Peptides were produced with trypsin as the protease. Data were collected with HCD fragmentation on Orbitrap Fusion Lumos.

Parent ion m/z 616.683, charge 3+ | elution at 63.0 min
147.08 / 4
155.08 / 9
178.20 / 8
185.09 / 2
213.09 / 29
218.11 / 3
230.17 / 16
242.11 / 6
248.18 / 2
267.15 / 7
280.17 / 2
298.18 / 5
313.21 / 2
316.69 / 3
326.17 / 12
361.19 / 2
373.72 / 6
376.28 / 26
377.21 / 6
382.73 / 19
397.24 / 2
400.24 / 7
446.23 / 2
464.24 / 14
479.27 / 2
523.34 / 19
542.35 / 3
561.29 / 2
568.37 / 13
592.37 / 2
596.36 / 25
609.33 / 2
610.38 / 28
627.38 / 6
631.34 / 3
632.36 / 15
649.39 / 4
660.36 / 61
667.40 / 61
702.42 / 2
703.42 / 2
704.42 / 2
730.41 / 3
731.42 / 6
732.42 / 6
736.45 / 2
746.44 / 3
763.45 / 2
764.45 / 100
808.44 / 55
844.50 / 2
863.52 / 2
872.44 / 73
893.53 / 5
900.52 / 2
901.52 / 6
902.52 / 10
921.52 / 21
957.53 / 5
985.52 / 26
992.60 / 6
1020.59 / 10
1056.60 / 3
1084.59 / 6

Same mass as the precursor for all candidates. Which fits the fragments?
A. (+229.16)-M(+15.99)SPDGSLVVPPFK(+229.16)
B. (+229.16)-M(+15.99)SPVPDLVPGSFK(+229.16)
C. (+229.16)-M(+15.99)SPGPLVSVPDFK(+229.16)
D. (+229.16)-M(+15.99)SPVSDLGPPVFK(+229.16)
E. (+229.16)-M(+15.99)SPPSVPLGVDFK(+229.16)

(+229.16)-M(+15.99)SPVPDLVPGSFK(+229.16), labeled B. Ion types: b and y; matched: 5 for A, 14 for B, 7 for C, 6 for D and 5 for E.

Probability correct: 99%
Assignments:
internal PG 155.08
internal SP 185.09
internal PD 213.09
tag ion 230.17
internal PGS 242.11
internal PDL 326.17
y5-H2O^2 373.72
y1 376.28
b1 377.21
y5^2 382.73
b2-CH4SO 400.24
b2-H2O 446.23
b2 464.24
y2 523.34
b3 561.29
y3-H2O 592.37
b4-CH4SO 596.36
y3 610.38
a4 632.36
y4-H2O 649.39
b4 660.36
y4 667.40
y5-H2O 746.44
y5 764.45
b6-CH4SO 808.44
y6 863.52
b6 872.44
b7-CH4SO 921.52
a7 957.53
b7 985.52
b8-CH4SO 1020.59
a8 1056.60
b8 1084.59